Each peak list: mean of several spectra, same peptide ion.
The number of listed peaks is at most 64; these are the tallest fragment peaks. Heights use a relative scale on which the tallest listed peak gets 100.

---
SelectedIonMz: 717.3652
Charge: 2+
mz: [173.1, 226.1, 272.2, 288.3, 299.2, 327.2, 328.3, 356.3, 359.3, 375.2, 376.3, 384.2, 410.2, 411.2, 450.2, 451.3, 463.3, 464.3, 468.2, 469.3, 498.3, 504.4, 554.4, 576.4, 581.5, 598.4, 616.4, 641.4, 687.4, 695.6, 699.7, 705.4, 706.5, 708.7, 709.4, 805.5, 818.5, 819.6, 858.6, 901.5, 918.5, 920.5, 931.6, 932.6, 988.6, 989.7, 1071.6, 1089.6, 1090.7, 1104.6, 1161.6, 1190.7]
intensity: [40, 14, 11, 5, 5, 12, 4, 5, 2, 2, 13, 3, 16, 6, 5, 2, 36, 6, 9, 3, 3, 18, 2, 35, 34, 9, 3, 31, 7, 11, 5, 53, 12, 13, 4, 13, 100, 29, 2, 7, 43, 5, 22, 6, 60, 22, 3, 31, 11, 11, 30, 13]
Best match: ENTTGILEISGSGR
Assignment confidence: firm, 99%
Bond coverage: 9 of 13
Residues the ladder does not order: E1-N2, G11-R14
Ion assignments:
y4: 376.3
y5: 463.3
y6: 576.4
y7: 705.4
y8: 818.5
y8++: 410.2
y9: 931.6
y10: 988.6
y11: 1089.6
y12: 1190.7
b6: 616.4
b8: 858.6
y4-NH3: 359.3
y7-H2O: 687.4
y11-H2O: 1071.6
b2-H2O: 226.1
b3-H2O: 327.2
b6-H2O: 598.4
parent-H2O++: 708.7
y5 isotope: 464.3
y7 isotope: 706.5
y8 isotope: 819.6
y9 isotope: 932.6
y10 isotope: 989.7
y11 isotope: 1090.7

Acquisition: The biological material was derived from Zea mays. Fragmentation mode: HCD. Low-resolution MS/MS; allow 0.5 m/z on fragment masses.